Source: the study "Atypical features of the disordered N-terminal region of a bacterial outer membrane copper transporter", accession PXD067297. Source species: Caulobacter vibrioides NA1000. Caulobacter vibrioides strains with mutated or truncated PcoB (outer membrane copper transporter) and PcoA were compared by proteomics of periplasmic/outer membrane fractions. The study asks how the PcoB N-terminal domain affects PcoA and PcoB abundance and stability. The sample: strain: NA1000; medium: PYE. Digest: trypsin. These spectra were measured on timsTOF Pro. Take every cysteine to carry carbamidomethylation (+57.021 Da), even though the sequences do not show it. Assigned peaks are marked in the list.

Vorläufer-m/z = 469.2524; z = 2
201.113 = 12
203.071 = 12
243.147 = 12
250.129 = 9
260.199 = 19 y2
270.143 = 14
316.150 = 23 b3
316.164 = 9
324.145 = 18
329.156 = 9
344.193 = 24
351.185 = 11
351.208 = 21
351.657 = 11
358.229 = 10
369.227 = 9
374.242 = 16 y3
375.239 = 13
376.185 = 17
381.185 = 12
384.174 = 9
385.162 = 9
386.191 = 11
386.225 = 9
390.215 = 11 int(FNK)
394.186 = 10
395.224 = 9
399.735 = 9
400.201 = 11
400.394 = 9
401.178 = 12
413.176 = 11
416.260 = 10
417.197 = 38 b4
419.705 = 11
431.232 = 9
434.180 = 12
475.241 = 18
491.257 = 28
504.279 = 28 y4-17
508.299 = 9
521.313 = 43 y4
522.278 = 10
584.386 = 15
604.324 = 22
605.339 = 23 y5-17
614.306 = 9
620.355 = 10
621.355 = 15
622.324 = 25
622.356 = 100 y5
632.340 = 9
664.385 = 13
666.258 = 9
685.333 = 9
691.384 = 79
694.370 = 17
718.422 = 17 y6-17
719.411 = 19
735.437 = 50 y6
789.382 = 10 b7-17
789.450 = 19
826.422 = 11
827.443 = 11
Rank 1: SDLTFNKI (98%)
Precursor mass error: -1.5 ppm
Explained intensity: 34%
Cleavages seen: 5 of 7
Taxon: Caulobacter vibrioides
Measured neutral mass: 936.490 Da